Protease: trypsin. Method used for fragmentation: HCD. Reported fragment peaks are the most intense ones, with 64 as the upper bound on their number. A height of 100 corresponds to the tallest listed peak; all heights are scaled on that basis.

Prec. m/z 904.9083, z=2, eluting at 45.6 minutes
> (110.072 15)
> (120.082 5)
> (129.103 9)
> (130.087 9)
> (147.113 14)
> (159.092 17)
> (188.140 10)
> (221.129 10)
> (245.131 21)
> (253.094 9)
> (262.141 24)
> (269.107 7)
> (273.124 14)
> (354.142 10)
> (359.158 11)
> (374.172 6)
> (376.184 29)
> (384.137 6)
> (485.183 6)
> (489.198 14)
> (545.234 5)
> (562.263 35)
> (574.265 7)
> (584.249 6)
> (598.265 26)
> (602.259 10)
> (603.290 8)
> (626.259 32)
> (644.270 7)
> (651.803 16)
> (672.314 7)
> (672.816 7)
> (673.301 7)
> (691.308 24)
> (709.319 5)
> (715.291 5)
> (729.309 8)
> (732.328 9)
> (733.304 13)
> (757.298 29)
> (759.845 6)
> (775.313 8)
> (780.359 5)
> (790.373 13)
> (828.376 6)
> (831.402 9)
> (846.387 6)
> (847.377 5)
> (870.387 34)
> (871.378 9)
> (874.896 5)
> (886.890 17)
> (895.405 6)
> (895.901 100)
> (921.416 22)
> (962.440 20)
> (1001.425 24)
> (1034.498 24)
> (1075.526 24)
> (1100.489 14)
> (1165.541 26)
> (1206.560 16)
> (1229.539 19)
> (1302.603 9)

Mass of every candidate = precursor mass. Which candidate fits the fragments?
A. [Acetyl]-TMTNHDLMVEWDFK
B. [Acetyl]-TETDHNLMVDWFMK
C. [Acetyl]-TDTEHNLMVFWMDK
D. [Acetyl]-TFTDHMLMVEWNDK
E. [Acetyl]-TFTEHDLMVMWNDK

D ([Acetyl]-TFTDHMLMVEWNDK).

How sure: very strong
Peaks accounted for: 110.072 Imm-H; 120.082 Imm-F; 129.103 y1-H2O; 130.087 y1-NH3; 147.113 y1; 159.092 Imm-W; 245.131 int ML; 253.094 int DH; 262.141 y2; 269.107 int HM; 273.124 b2-H2O; 354.142 int TDH; 359.158 y3-NH3; 374.172 b3-H2O; 376.184 y3; 384.137 int DHM; 485.183 int TDHM; 489.198 b4-H2O; 545.234 y4-NH3; 562.263 y4; 574.265 y9-H2O(2+); 626.259 b5-H2O; 644.270 b5; 651.803 y10(2+); 673.301 y5-H2O; 691.308 y5; 709.319 y11(2+); 757.298 b6-H2O; 759.845 y12(2+); 775.313 b6; 790.373 y6; 870.387 b7-H2O; 895.901 precursor-H2O(2+); 921.416 y7; 1001.425 b8-H2O; 1034.498 y8; 1100.489 b9-H2O; 1165.541 y9; 1229.539 b10-H2O; 1302.603 y10